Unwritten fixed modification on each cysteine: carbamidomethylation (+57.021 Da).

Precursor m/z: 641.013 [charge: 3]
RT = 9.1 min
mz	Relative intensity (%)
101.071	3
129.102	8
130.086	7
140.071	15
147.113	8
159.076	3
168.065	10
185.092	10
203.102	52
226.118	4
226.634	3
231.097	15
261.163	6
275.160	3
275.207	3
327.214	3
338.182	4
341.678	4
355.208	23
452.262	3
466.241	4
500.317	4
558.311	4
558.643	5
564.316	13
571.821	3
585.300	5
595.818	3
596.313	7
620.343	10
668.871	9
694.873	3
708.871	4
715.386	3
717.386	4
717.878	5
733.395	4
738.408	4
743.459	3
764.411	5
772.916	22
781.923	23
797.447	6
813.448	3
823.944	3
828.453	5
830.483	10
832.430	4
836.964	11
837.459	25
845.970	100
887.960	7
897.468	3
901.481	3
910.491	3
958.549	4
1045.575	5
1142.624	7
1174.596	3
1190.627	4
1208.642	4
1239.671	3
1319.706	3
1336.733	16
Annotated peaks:
* 147.113 = y1+ +K
* 275.207 = y2+ +K
* 500.317 = y4+ +PQ
* 743.459 = y6+ +SR
* 830.483 = y7+ +S
* 958.549 = y8+ +Q
* 1045.575 = y9+ +S
* 1142.624 = y10+ +P
* 571.821 = y10++
* 1239.671 = y11+ +P
* 620.343 = y11++
* 1336.733 = y12+ +P
* 668.871 = y12++
* 797.447 = y14++ +TR
* 845.970 = y15++ +P
* 564.316 = y15+++
* 910.491 = y16++ +E
* 231.097 = b2+ +TE
* 585.300 = b5+ +PTR
* 341.678 = b6++ +P
* 887.960 = b16++
* 129.102 = y1-H2O+
* 130.086 = y1-NH3+
* 813.448 = y7-NH3+
* 1319.706 = y12-NH3+
* 738.408 = y13-NH3++
* 836.964 = y15-H2O++
* 837.459 = y15-NH3++
* 901.481 = y16-H2O++
* 203.102 = a2+
* 185.092 = internal PS
* 226.118 = internal PQ
* 355.208 = internal PTR
* 452.262 = internal PTRP
* 101.071 = imm. Q
Best match: TEPTRPPPSQSSRPQKK
Reliability: near certain
Elemental formula: C81H137N27O27 | Order taken from the database: T4-R5, S12-R13, P14-Q15

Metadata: Sample details: run type: standard. Frag. method: HCD. The peptides are synthetic standards.